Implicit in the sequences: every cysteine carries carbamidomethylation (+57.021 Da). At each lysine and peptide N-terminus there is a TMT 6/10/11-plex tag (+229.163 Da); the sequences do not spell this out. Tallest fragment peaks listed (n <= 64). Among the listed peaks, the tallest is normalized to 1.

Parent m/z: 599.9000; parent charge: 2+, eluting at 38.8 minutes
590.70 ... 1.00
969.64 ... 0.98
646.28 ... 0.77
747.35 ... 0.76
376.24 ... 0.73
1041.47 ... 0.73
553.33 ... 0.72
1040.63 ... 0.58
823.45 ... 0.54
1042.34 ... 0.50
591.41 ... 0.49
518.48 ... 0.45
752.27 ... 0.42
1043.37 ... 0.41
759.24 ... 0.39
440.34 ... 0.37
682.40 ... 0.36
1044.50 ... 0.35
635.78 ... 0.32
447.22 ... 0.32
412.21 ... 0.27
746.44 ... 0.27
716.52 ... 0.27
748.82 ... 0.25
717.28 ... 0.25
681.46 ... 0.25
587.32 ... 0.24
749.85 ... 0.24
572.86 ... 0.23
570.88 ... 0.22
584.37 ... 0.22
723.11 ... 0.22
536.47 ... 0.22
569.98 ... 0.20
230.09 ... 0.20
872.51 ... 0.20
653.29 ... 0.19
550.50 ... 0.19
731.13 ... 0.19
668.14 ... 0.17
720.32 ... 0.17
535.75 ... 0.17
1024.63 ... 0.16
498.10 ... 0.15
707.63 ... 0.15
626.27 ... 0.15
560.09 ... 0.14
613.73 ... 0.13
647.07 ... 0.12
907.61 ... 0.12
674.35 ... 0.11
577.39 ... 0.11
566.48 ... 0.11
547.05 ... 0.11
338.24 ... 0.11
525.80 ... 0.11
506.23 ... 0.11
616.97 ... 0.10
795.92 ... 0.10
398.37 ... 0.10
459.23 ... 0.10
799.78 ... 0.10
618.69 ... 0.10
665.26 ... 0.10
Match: PLLQAAK (confidence 0.99)
PTMs: only the fixed ones | Elemental formula: C50[13C]8H101N11[15N]2O13 | Calculated mass: 1197.7851 Da | Share of listed intensity explained: 35% | Cleavages seen: 6 of 6
Fragment assignments: 376.24 (y1), 412.21 (a2), 440.34 (b2), 447.22 (y2), 518.48 (y3), 553.33 (b3), 590.70 (p-H2O^2), 646.28 (y4), 681.46 (b4), 752.27 (b5), 759.24 (y5), 823.45 (b6), 872.51 (y6)

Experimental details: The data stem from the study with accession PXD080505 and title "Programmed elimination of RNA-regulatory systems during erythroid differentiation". The study covers Homo sapiens and Mus musculus. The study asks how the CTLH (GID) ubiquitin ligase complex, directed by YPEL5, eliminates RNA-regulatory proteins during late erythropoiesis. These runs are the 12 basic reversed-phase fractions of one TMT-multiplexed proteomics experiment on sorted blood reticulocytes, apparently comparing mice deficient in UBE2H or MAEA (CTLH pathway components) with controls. Sorted reticulocytes lysed in urea, reduced/alkylated, chloroform-methanol precipitated, Trypsin/LysC digested, TMT labeled, pooled, basic pH reversed-phase fractionated (12 fractions), nanoLC on Accucore C18, Orbitrap Lumos/Ascend with FAIMS in SPS-MS3 mode. The sample: material: sorted blood reticulocytes; method: TMT multiplexed, SPS-MS3 with FAIMS; fraction: BPRP fraction 10. Cleavage enzyme: trypsin. Tandem mass spectra were obtained by CID. The fragment scans are low resolution (about ±0.5 m/z).